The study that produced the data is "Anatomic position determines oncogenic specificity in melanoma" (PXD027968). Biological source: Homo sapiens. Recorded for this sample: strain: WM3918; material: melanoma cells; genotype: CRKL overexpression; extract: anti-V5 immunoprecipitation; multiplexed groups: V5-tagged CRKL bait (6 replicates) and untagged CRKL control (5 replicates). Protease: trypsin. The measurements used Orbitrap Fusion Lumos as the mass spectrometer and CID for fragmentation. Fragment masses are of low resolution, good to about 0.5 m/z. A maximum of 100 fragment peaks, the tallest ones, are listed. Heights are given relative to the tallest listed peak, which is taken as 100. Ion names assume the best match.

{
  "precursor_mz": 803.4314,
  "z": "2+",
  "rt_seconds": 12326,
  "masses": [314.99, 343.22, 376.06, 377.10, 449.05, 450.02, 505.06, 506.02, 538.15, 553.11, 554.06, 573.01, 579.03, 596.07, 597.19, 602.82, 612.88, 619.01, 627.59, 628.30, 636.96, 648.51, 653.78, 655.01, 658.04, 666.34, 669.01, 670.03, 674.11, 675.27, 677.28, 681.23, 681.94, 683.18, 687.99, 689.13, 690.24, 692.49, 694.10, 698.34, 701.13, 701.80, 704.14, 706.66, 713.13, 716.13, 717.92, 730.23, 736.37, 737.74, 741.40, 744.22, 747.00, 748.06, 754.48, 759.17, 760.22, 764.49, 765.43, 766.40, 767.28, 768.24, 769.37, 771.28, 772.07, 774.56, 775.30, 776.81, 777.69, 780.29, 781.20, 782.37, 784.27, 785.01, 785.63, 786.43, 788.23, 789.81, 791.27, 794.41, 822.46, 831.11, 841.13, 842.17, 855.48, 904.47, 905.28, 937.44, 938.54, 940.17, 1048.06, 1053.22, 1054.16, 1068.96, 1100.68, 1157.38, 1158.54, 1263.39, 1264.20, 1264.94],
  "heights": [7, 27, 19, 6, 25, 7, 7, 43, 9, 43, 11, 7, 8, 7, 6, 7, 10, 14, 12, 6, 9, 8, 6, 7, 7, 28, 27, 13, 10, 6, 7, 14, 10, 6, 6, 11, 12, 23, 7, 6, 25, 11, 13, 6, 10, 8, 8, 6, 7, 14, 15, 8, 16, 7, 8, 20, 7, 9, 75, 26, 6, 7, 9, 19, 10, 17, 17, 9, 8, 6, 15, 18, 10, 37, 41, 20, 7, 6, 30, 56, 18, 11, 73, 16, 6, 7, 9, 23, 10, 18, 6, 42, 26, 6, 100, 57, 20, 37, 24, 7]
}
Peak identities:
- y_3 +PM[Oxidation]W, 449.05
- y_4 +G, 506.02
- y_5 +Y, 669.01
- y_6 +D, 784.27
- y_7 +G, 841.13
- y_8 +V, 940.17
- y_9 +I, 1053.22
- y_11 +PI, 1263.39
- b_1 +[TMT6plex]-I, 343.22
- b_3 +PI, 553.11
- b_4 +I, 666.34
- b_5 +V, 765.43
- b_6 +G, 822.46
- b_7 +D, 937.44
- b_8 +Y, 1100.68
- b_9 +G, 1157.38
- a_1, 314.99
- precursor-H2O(2+), 794.41
- y_3 isotope, 450.02
- b_3 isotope, 554.06
- y_5 isotope, 670.03
- b_5 isotope, 766.40
- y_7 isotope, 842.17
- b_7 isotope, 938.54
- y_9 isotope, 1054.16
- b_9 isotope, 1158.54
- y_11 isotope, 1264.20
Interpretation: [TMT6plex]-IPIIVGDYGPM[Oxidation]W (0.99)
Theoretical neutral mass: 1604.8475 Da
Bonds covered: 8 of 11
From protein: Sorting nexin-9 (SNX9, Q9Y5X1)
Organism: Homo sapiens
Measured neutral mass: 1604.848 Da
Peptide ends: one end was not made by the enzyme